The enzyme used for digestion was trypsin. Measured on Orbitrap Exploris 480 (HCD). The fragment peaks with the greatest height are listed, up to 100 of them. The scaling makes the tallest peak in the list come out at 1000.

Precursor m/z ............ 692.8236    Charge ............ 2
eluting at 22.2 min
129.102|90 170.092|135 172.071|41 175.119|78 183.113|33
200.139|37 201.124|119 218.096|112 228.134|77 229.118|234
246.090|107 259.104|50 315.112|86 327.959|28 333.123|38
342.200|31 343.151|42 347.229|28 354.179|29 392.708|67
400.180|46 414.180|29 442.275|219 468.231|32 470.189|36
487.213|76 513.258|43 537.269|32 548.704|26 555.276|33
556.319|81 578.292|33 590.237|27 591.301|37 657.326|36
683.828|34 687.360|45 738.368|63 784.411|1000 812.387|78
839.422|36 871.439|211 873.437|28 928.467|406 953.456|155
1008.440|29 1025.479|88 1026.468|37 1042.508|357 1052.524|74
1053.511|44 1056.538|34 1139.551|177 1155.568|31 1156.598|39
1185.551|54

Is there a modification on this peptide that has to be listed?
No.

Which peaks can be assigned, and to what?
{"y3 +VTK": 347.229, "y5 +DE": 591.301, "y6 +F": 738.368, "y7 +T": 839.422, "y8 +N": 953.456, "y9 +V": 1052.524, "y10 +S": 1139.551, "b2 +NM": 246.090, "b3 +S": 333.123, "y1-H2O": 129.102, "y8-H2O²⁺": 468.231, "b3-H2O": 315.112, "b4-H2O": 414.180, "a2": 218.096, "precursor-H2O²⁺": 683.828}

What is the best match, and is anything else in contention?
- NMSVNTFDEVTK (confident, 99%)
Probable co-eluting peptide: LDINGSPMNPVAR (2+), giving y1 175.119, b2 229.118, b3 342.200, y4 442.275, y5 556.319, y6 687.360, y7 784.411, y9 928.467, y10 1042.508